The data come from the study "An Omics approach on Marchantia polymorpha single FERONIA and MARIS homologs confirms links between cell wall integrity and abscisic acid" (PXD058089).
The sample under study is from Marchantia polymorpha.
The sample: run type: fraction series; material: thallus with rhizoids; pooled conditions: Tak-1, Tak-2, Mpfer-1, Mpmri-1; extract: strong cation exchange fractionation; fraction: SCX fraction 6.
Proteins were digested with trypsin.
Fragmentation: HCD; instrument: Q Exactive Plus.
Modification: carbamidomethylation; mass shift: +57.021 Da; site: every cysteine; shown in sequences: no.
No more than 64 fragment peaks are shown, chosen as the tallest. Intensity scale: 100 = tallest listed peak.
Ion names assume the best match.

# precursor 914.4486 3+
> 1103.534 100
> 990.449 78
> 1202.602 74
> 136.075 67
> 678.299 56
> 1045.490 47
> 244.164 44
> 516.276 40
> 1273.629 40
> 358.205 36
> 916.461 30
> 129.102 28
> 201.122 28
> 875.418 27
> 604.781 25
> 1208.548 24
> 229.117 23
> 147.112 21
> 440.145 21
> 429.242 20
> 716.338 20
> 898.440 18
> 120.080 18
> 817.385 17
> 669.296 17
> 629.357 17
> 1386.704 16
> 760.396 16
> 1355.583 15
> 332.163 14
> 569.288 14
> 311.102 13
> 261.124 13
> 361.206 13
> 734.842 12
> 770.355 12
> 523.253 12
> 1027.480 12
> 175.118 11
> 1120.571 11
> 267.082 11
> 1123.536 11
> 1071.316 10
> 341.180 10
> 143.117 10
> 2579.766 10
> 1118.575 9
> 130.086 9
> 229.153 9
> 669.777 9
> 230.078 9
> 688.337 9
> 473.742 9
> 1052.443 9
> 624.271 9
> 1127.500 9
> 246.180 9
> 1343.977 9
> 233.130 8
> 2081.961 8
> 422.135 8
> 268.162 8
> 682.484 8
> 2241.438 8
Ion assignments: 147.112: y1 +K, 244.164: y2 +P, 358.205: y3 +N, 429.242: y4 +A, 516.276: y5 +S, 629.357: y6 +L, 760.396: y7 +M, 875.418: y8 +D, 990.449: y9 +D, 1103.534: y10 +I, 1202.602: y11 +V, 1273.629: y12 +A, 1386.704: y13 +L, 229.117: b2 +DI, 716.338: b6, 817.385: b7 +T, 916.461: b8 +V, 1045.490: b9 +E, 523.253: b9²⁺, 1208.548: b10 +Y, 604.781: b10²⁺, 1355.583: b11 +M(ox), 678.299: b11²⁺, 734.842: b12²⁺ +L, 770.355: b13²⁺ +A, 129.102: y1-H2O, 130.086: y1-NH3, 341.180: y3-NH3, 569.288: b5-H2O, 898.440: b8-H2O, 1027.480: b9-H2O, 669.296: b11-H2O²⁺, 669.777: b11-NH3²⁺, 201.122: a2, 233.130: int. M(ox)L-CO, 261.124: int. M(ox)L, 311.102: int. YM(ox), 332.163: int. M(ox)LA, 422.135: int. EYM(ox)-H2O, 440.145: int. EYM(ox), 136.075: Y immonium
Call: DITKEETVEYM(ox)LAVIDDMLSANPK [0.99]
Elemental formula: C118H193N27O43S2 | Theoretical neutral mass: 2740.3187 Da | Error: +1.9 ppm | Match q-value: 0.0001 | Source protein: V-type proton ATPase subunit H (AXG93_4201s1610, A0A176WBA2) | Location: 68-91 | Measured neutral mass: 2740.324 Da